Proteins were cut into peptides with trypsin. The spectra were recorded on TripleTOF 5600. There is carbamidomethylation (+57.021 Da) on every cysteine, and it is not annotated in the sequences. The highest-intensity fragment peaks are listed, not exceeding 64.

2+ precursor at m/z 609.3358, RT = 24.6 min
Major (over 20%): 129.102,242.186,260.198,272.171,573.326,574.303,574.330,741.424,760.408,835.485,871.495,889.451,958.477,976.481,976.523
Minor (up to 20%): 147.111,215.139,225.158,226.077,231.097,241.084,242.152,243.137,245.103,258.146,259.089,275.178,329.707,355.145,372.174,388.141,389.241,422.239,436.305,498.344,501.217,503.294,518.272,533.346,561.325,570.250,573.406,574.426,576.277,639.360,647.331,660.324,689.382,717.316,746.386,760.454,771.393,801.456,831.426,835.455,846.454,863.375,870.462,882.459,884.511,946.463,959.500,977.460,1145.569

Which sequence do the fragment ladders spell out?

The precursor's neutral mass is 1216.657 Da, given m/z 609.3358 and charge 2+.

Starting from water plus a proton (19.018), the y series reads from the C-terminus:
y1 147.111: +128.093 = K
y2 260.198: +113.087 = L/I
y3 389.241: +129.043 = E
y4 518.272: +129.031 = E
y5 647.331: +129.059 = E
y6 760.408: +113.077 = L/I
y7 889.451: +129.043 = E
y8 976.481: +87.030 = S
From the end of the y ladder to the whole peptide (MH+): 241.18 = a gap consistent with K + L/I

b ladder, read from the N-terminal end, beginning with a proton (1.007):
b2 242.186: +241.179 = a gap consistent with K + L/I
b 958.477: +716.291 = a gap that this step does not resolve
Difference between MH+ less water and the last b ion: 241.18 = a gap consistent with K + L/I

These singly charged ions give only part of the sequence: <gap 241.179>SELEEELK. L stands for leucine or isoleucine, which have the same mass.

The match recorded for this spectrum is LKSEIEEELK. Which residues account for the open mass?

241.179 Da is LK, whose residues add up to 241.179.
Total: 1216.655 Da calculated, 1216.657 Da from the precursor.

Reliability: 0.99
Fragment matches: 976.481 (y_8) | 129.102 (y_1-H2O) | 242.186 (b_2) | 260.198 (y_2) | 760.408 (y_6) | 958.477 (b_8) | 889.451 (y_7) | 389.241 (y_3) | 518.272 (y_4) | 388.141 (int(EEE)) | 147.111 (y_1) | 225.158 (b_2-NH3) | 647.331 (y_5) | 372.174 (int(EIE)) | 501.217 (int(EIEE))